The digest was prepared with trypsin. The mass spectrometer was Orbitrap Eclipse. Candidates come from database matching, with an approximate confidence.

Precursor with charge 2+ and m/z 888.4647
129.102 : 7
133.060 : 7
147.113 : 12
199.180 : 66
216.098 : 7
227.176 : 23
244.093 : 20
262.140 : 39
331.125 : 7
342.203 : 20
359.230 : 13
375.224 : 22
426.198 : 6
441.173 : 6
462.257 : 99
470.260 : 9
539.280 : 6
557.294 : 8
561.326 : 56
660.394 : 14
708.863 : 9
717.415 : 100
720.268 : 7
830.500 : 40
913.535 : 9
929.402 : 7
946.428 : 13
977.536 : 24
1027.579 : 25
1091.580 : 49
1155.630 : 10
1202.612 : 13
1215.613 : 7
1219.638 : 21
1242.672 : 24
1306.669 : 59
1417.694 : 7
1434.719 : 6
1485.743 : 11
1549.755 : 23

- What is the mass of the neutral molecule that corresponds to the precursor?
  Computed: 1774.915 Da. Method: (m/z − 1.00728) × 2.

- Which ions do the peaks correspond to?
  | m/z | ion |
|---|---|
| 129.10 | y1-H2O |
| 147.11 | y1 |
| 199.18 | a2 |
| 216.10 | internal-QS |
| 227.18 | b2 |
| 244.09 | internal-DQ |
| 262.14 | y2 |
| 331.13 | internal-DQS |
| 342.20 | b3 |
| 375.22 | y3 |
| 462.26 | y4 |
| 470.26 | b4 |
| 539.28 | b5-H2O |
| 557.29 | b5 |
| 561.33 | y5 |
| 660.39 | y6 |
| 708.86 | y13-H2O^2 |
| 717.42 | y7 |
| 830.50 | y8 |
| 913.54 | y9-CH4SO |
| 929.40 | b8-NH3 |
| 946.43 | b8 |
| 977.54 | y9 |
| 1027.58 | y10-CH4SO |
| 1091.58 | y10 |
| 1202.61 | y11-NH3 |
| 1215.61 | b11 |
| 1219.64 | y11 |
| 1242.67 | y12-CH4SO |
| 1306.67 | y12 |
| 1417.69 | y13-NH3 |
| 1434.72 | y13 |
| 1549.76 | y14 |

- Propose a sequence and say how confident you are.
  LIDQSQNM[Oxidation]IGVVSLDK [secure]